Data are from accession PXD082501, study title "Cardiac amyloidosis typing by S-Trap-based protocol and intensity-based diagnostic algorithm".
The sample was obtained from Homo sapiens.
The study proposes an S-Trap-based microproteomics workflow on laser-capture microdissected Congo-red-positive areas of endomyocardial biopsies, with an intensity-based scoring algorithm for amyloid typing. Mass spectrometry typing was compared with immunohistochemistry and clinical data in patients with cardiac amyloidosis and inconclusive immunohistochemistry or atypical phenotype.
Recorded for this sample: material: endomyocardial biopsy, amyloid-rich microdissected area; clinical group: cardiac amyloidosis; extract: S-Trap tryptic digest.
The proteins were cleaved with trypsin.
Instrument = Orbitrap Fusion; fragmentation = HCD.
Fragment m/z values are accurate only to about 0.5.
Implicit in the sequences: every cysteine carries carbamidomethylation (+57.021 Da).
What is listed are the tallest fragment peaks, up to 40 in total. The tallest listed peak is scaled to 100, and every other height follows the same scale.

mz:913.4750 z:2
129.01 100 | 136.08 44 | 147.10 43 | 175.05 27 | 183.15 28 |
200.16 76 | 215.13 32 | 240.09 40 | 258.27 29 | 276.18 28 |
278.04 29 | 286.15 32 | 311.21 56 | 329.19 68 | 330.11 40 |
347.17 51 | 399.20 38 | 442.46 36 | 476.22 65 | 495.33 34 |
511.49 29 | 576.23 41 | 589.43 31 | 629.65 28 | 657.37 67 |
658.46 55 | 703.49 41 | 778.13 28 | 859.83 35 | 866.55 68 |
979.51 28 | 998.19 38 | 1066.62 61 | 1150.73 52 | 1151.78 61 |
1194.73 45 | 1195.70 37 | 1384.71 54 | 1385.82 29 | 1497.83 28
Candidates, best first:
1. AKELW(+3.99)QSIYNLEAEK: 90%
Formula: C82H128N20O27
Bond coverage: 13 of 14
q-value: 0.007
Observed mass: 1824.935 Da
Stretches of unproven order: A1-K2
Fragment assignments:
- 129.01: y1-H2O
- 136.08: imm(Y)
- 147.10: y1
- 183.15: b2-NH3
- 200.16: b2
- 258.27: y2-H2O
- 276.18: y2
- 311.21: b3-H2O
- 329.19: b3
- 347.17: y3
- 442.46: b4
- 476.22: y4
- 589.43: y5
- 703.49: y6
- 866.55: y7
- 979.51: y8
- 1066.62: y9
- 1194.73: y10
- 1195.70: y10 M+1
- 1384.71: y11
- 1385.82: y11 M+1
- 1497.83: y12